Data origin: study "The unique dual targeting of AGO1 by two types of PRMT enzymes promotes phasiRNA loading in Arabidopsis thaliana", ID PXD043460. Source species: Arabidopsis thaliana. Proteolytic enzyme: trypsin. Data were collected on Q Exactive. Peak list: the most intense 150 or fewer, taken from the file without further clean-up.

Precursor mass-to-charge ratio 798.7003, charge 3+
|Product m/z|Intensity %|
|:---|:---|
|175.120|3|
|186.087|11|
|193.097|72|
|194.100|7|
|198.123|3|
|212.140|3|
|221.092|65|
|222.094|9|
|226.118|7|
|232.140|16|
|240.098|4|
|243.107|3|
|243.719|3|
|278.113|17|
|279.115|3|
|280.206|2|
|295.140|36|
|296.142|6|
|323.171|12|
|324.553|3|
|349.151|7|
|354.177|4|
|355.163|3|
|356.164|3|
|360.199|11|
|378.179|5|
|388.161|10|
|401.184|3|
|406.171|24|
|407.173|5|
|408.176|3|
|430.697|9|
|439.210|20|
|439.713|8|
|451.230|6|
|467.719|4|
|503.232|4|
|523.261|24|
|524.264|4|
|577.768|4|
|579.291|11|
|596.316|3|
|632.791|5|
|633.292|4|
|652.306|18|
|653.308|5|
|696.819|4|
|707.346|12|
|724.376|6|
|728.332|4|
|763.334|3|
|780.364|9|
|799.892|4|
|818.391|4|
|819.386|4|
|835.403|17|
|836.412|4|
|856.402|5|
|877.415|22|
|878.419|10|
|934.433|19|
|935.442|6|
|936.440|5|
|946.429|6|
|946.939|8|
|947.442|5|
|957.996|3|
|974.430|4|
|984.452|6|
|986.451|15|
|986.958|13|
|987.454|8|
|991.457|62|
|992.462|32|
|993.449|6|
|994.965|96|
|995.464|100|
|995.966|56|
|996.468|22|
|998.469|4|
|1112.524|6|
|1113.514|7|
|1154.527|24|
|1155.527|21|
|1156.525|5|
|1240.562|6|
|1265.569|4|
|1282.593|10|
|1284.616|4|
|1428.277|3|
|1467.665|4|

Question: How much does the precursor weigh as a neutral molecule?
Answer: That works out to 2393.079 Da: (m/z − 1.00728) × 3.

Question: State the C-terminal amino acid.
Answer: That is arginine (R).

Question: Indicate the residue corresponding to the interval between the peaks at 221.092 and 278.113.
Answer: Difference 57.021, in line with glycine (G) (residue mass 57.021).

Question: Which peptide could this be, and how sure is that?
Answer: GYGQPPQQQQQYGGPQEYQGR [confident]

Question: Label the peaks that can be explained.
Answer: 175.120 (y1), 186.087 (GQ internal), 193.097 (a2), 194.100 (a2 iso1), 198.123 (QP-CO internal), 221.092 (b2), 222.094 (b2 iso1), 226.118 (QP internal), 232.140 (y2), 278.113 (b3), 279.115 (b3 iso1), 323.171 (QPP internal), 349.151 (YGQ internal), 354.177 (PQQ internal), 355.163 (PQE internal), 360.199 (y3), 378.179 (a4), 388.161 (b4-H2O), 406.171 (b4), 407.173 (b4 iso1), 430.697 (y7-NH3^2), 439.210 (y7^2), 439.713 (y7^2 iso1), 451.230 (QPPQ internal), 467.719 (y8^2), 503.232 (b5), 523.261 (y4), 524.264 (y4 iso1), 577.768 (y10^2), 579.291 (PPQQQ internal), 632.791 (y11-H2O^2), 633.292 (y11-H2O^2 iso1), 652.306 (y5), 653.308 (y5 iso1), 696.819 (y12-H2O^2), 707.346 (PPQQQQ internal), 728.332 (b7), 763.334 (y6-NH3), 780.364 (y6), 856.402 (b8), 877.415 (y7), 878.419 (y7 iso1), 934.433 (y8), 935.442 (y8 iso1), 936.440 (y8 iso2), 946.429 (y16^2), 946.939 (y16^2 iso1), 947.442 (y16^2 iso2), 974.430 (y9-NH3), 984.452 (b9), 986.451 (y17-NH3^2), 986.958 (y17-NH3^2 iso1), 987.454 (y17-NH3^2 iso2), 991.457 (y9), 992.462 (y9 iso1), 994.965 (y17^2), 995.464 (y17^2 iso1), 995.966 (y17^2 iso2), 996.468 (y17^2 iso3), 1112.524 (b10), 1154.527 (y10), 1155.527 (y10 iso1), 1156.525 (y10 iso2), 1240.562 (b11), 1265.569 (y11-NH3), 1282.593 (y11)

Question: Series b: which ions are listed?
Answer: b2, b3, b4, b5, b7, b8, b9, b10 and b11.

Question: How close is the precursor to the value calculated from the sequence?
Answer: Theory gives m/z 798.7001; the error is then +0.2 ppm.

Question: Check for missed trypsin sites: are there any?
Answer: The peptide contains none.

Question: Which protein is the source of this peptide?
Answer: Protein argonaute 1 (AGO1, O04379), residues 63 to 83; number of other genes with the same peptide: 2.